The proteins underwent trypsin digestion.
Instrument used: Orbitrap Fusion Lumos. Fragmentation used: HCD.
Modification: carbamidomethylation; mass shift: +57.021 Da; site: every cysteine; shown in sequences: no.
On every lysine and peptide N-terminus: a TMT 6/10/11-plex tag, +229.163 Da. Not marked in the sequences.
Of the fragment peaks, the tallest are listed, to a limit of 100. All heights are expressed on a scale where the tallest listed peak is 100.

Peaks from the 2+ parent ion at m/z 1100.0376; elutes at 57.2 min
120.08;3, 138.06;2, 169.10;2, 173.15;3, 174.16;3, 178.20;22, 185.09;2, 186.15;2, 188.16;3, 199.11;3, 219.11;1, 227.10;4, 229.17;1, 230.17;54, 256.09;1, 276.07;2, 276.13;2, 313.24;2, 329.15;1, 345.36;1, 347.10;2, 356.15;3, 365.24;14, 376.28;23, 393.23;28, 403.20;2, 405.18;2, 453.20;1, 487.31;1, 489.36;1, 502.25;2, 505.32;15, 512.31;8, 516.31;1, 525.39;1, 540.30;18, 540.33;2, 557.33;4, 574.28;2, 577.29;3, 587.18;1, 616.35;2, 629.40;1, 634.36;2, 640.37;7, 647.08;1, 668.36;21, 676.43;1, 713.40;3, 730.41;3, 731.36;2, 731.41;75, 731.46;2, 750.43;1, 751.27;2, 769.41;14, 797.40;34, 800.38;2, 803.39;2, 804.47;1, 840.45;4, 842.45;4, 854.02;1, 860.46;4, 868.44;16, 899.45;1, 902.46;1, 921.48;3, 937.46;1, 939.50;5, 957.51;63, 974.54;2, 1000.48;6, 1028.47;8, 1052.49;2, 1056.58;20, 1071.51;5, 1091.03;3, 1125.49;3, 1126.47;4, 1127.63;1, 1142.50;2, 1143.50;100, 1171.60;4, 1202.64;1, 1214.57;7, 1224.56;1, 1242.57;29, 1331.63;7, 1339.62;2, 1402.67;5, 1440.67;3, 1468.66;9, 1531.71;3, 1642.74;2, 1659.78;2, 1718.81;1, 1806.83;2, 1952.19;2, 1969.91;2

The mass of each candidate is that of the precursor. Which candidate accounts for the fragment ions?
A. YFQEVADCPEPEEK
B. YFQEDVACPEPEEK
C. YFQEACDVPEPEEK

YFQEACDVPEPEEK, listed as C. Tally of matched b and y ions: 17 for A, 17 for B and 23 for C.

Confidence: very strong, 99%
Explained peaks: y(1) at 376.28; y(2) at 505.32; y(3) at 634.36; y(4) at 731.41; y(5) at 860.46; y(6) at 957.51; y(7) at 1056.58; y(8) at 1171.60; y(9) at 1331.63; y(10) at 1402.67; y(11) at 1531.71; y(12) at 1659.78; y(13) at 1806.83; b(1) at 393.23; b(2) at 540.30; b(3) at 668.36; b(4) at 797.40; b(5) at 868.44; b(6) at 1028.47; b(7) at 1143.50; b(8) at 1242.57; b(9) at 1339.62; b(10) at 1468.66; y(2)-H2O at 487.31; y(3)-H2O at 616.35; y(4)-H2O at 713.40; y(5)-H2O at 842.45; y(6)-H2O at 939.50; y(8)-H2O²⁺ at 577.29; y(12)-NH3 at 1642.74; b(7)-H2O at 1125.49; b(7)-NH3 at 1126.47; b(8)-H2O at 1224.56; a(1) at 365.24; a(2) at 512.31; a(3) at 640.37; a(4) at 769.41; a(5) at 840.45; a(6) at 1000.48; a(8) at 1214.57; a(10) at 1440.67; parent-H2O²⁺ at 1091.03; internal-PE-CO at 199.11; internal-PE at 227.10; internal-CD at 276.07; internal-FQ at 276.13; internal-QEA at 329.15; internal-ACD at 347.10; internal-EPE at 356.15; internal-FQE at 405.18; internal-PEPE at 453.20; Imm-F at 120.08; whole tag at 230.17